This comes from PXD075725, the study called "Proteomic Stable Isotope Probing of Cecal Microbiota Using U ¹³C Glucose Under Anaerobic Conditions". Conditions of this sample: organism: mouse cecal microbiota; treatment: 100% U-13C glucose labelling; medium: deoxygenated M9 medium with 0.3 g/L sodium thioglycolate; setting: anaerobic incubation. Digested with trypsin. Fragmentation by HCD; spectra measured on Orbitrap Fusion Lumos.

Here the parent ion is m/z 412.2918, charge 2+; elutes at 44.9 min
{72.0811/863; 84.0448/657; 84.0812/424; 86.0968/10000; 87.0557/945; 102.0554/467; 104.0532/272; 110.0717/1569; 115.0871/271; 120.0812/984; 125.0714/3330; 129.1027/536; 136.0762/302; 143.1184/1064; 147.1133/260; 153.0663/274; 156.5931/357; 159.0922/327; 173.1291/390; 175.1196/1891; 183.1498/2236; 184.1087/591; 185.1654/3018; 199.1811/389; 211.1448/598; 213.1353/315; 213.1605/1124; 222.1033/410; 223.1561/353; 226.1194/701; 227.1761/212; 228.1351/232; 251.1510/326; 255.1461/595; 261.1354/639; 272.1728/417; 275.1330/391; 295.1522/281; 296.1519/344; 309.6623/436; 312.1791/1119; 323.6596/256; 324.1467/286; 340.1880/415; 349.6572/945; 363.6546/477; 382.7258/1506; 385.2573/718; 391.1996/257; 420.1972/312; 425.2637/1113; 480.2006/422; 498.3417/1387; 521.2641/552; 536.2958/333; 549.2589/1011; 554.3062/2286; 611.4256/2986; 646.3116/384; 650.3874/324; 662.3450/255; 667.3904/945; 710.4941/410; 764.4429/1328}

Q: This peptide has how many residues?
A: Length: 7 residues.

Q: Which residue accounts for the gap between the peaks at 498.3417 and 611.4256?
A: Here the gap is 113.0839, a match for leucine or isoleucine (L/I) with its residue mass of 113.0841.

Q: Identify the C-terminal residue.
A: Arginine, symbol R.

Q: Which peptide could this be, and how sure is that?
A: IVILLPR (confidence 95%)

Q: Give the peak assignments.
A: 175.1196 = y1, 272.1728 = y2, 385.2573 = y3, 498.3417 = y4, 611.4256 = y5, 710.4941 = y6, 213.1605 = b2, 255.1461 = y2-NH3, 185.1654 = a2, 72.0811 = immonium V, 86.0968 = immonium L/I

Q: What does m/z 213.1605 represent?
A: It is b2 at m/z 213.1605: the first 2 residues (IV), charge 1+.

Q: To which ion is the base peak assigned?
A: What appears at m/z 86.0968 is immonium L/I, namely the immonium ion of leucine or isoleucine.

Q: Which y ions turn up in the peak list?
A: y1, y2, y3, y4, y5 and y6.

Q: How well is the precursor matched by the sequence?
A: We calculate m/z 412.2918, so the error is -0.1 ppm.